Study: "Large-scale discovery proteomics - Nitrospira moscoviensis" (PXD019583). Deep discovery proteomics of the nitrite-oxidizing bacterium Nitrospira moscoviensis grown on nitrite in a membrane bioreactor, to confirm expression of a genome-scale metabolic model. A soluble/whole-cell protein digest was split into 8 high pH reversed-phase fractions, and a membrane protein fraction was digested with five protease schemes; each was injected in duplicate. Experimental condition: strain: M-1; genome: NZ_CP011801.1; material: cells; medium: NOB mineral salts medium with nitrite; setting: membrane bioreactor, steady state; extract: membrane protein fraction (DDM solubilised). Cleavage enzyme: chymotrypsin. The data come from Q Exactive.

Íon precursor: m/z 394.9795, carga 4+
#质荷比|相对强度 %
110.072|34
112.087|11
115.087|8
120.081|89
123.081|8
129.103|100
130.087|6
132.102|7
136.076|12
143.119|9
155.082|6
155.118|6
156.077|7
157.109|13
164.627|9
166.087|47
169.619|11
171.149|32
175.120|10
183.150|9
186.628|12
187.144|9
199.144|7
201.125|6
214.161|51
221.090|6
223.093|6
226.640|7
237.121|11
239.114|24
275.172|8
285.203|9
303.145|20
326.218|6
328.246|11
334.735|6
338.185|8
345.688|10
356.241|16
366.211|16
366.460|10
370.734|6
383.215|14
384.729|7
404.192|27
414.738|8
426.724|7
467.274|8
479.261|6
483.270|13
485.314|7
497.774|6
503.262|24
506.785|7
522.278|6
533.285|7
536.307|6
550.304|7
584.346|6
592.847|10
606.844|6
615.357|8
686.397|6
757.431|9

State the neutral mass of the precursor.
M = (m/z − 1.00728) × 4 = 1575.889 Da.

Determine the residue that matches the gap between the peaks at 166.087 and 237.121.
The spacing of 71.034 matches alanine (A), whose residue mass is 71.037.

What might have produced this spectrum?
RKAVEANSRSIKAF
Posterior probability: 0.99

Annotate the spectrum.
166.087 -> y1+, 237.121 -> y2+, 285.203 -> b2+, 356.241 -> b3+, 584.346 -> b5+, 506.785 -> b9++, 550.304 -> b10++, 606.844 -> b11++, 169.619 -> b3-H2O++, 497.774 -> b9-H2O++, 328.246 -> a3+, 112.087 -> R-NH3 immonium, 120.081 -> F immonium

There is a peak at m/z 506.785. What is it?
The peak at m/z 506.785 belongs to b9++, i.e. the first 9 residues (RKAVEANSR), charge 2+.

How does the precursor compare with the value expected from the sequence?
Since the calculated m/z is 394.9784, the error works out to +2.8 ppm.

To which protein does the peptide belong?
Large ribosomal subunit protein bL9 (rplI, A0A0K2G6G8), residues 34 to 47.

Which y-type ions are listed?
y1 and y2.